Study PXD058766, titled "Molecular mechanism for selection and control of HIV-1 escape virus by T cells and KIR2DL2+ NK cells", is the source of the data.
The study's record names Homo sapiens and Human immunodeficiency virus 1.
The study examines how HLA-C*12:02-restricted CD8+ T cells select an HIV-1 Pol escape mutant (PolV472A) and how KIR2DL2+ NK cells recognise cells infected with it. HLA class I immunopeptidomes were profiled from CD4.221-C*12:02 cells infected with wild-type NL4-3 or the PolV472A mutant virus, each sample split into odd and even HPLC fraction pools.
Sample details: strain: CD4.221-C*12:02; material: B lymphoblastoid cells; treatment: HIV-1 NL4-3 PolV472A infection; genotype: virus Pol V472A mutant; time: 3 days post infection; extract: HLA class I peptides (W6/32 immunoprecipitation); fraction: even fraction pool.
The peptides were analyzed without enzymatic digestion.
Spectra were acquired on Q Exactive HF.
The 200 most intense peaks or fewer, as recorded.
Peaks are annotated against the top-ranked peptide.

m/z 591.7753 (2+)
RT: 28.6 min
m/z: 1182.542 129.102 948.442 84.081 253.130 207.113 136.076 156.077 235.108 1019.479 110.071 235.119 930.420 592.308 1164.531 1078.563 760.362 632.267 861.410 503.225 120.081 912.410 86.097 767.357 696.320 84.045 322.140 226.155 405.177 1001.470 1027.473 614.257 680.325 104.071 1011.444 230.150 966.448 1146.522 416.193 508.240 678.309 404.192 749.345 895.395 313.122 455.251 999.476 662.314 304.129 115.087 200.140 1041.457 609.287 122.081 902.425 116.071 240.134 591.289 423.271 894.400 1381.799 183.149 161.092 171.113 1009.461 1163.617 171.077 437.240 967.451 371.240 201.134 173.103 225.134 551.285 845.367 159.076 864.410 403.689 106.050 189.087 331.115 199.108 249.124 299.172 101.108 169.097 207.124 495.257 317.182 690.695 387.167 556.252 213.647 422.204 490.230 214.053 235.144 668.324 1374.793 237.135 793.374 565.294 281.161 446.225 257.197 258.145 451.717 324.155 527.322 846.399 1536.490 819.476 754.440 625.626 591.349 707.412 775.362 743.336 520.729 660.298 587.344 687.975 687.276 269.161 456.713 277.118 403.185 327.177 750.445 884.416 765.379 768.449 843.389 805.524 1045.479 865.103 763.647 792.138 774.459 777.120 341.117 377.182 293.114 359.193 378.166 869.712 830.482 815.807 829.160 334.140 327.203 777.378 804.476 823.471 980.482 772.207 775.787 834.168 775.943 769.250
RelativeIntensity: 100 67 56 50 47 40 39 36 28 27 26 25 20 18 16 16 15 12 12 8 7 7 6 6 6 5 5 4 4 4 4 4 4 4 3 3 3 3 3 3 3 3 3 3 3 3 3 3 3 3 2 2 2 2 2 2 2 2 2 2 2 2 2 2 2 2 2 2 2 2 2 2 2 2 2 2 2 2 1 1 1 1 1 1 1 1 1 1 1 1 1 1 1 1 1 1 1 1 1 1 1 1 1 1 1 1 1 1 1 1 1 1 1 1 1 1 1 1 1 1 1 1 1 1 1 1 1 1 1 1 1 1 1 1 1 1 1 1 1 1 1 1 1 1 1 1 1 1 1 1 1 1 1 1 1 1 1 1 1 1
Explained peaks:
* 1182.542 = parent
* 948.442 = y8
* 84.081 = imm K-NH3
* 253.130 = y2
* 207.113 = a2
* 136.076 = imm Y
* 156.077 = y1
* 235.108 = b2
* 1019.479 = y9
* 110.071 = imm H
* 235.119 = y2-H2O
* 930.420 = b8
* 760.362 = y6
* 632.267 = y5
* 861.410 = y7
* 503.225 = y4
* 912.410 = b8-H2O
* 767.357 = b7
* 84.045 = imm E-H2O
* 322.140 = b3
* 405.177 = b4-H2O
* 1001.470 = y9-H2O
* 1027.473 = b9
* 614.257 = y5-H2O
* 680.325 = b6
* 230.150 = internal-TK
* 416.193 = y3
* 508.240 = internal-KESY
* 749.345 = b7-H2O
* 999.476 = a9
* 662.314 = b6-H2O
* 304.129 = b3-H2O
* 902.425 = a8
* 240.134 = internal-KE-H2O
* 161.092 = internal-ST-CO
* 1009.461 = b9-H2O
* 171.077 = internal-ST-H2O
* 551.285 = b5
* 159.076 = internal-AS
* 189.087 = internal-ST
* 299.172 = internal-STK-H2O
* 101.108 = imm K
* 317.182 = internal-STK
* 422.204 = y7-H2O(2+)
* 446.225 = internal-STKE
* 258.145 = internal-KE
* 743.336 = y6-NH3
* 456.713 = b8-H2O(2+)
* 359.193 = internal-TKE
Candidate: YASTKESYPH - 0.99
Modified residues: none; Chemical formula: C53H75N13O18; Backbone bonds with an ion: 9 of 9; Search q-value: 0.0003; From protein: Perilipin-3 (PLIN3, O60664); Location: 46-55; Organism: Homo sapiens; Order not fixed by the main ion series: none